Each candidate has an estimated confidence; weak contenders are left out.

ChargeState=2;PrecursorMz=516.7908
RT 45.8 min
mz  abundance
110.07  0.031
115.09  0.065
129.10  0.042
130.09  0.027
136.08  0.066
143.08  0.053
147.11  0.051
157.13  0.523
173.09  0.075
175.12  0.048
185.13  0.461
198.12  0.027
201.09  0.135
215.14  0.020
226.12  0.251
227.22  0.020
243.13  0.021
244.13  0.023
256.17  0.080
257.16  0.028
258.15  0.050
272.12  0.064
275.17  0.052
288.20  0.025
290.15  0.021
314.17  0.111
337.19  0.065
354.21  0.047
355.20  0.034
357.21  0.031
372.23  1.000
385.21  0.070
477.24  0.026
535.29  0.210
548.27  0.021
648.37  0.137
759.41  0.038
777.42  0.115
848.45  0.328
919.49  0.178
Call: LAAELYPQK
Confidence: 0.99
Not ruled out: none
Chemical formula: C48H77N11O14
Calculated monoisotopic mass: 1031.5651 Da
Bonds covered: 8 of 8
Organism: Danio rerio
Fragment annotation: 147.11 is y1; 275.17 is y2; 372.23 is y3; 535.29 is y4; 648.37 is y5; 777.42 is y6; 848.45 is y7; 919.49 is y8; 185.13 is b2; 256.17 is b3; 385.21 is b4; 129.10 is y1-H2O; 130.09 is y1-NH3; 257.16 is y2-H2O; 258.15 is y2-NH3; 354.21 is y3-H2O; 355.20 is y3-NH3; 759.41 is y6-H2O; 157.13 is a2; 357.21 is a4; 115.09 is int. AA-CO; 143.08 is int. AA; 173.09 is int. AE-CO; 198.12 is int. PQ-CO; 201.09 is int. AE; 215.14 is int. EL-CO; 226.12 is int. PQ; 243.13 is int. EL; 272.12 is int. AAE; 314.17 is int. AEL; 477.24 is int. AELY; 136.08 is immonium Y

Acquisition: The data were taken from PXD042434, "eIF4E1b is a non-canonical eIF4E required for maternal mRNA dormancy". Source species: Danio rerio. Peptides were produced with trypsin as the protease. The fragments were produced by HCD.